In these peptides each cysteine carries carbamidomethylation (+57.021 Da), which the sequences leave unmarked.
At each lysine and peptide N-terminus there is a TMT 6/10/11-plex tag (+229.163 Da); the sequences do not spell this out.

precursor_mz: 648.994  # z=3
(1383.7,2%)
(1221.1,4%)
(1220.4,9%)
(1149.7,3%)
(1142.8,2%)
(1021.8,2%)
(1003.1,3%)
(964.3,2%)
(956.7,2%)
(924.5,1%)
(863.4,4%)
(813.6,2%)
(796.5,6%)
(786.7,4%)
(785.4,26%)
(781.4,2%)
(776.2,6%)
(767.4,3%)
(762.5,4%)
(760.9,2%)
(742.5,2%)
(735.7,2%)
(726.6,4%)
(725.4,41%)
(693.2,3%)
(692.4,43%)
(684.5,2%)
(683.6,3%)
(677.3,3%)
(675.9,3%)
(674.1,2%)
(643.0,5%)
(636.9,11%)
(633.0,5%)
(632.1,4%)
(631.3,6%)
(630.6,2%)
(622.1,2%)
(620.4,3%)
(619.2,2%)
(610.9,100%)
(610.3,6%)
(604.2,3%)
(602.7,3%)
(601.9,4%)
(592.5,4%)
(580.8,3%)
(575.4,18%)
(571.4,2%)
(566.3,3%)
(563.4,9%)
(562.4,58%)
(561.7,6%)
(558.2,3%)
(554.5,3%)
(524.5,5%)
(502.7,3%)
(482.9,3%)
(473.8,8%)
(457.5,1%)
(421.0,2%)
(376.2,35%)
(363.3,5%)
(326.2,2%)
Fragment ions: y1 +K at 376.2, y2 +W at 562.4, y3 +Y at 725.4, y3(2+) at 363.3, y4 +A at 796.5, y8(2+) at 592.5, b4 at 762.5, b5 +T at 863.4, b6 +T at 964.3, b8(2+) +GQ at 575.4, b9 +A at 1220.4, b9(2+) at 610.9, b10 +Y at 1383.7, b10(2+) at 692.4, b11(2+) +W at 785.4, b6-H2O(2+) at 473.8, b8-H2O(2+) at 566.3, b9-H2O(2+) at 601.9, y2 iso1 at 563.4
Top hit: WGCETTGQAYWK (prob. 0.99)
Modified residues: only the fixed ones; Molecular formula: C83[13C]8H131N19[15N]2O24S; Precursor neutral mass: 1943.960 Da

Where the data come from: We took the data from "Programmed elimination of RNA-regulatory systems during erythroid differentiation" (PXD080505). Species listed for the study: Homo sapiens and Mus musculus. The sample: material: sorted blood reticulocytes; method: TMT multiplexed, SPS-MS3 with FAIMS; fraction: BPRP fraction 12. The peptides come from proteins digested with trypsin. Fragmented using CID. Fragment m/z values are accurate only to about 0.5.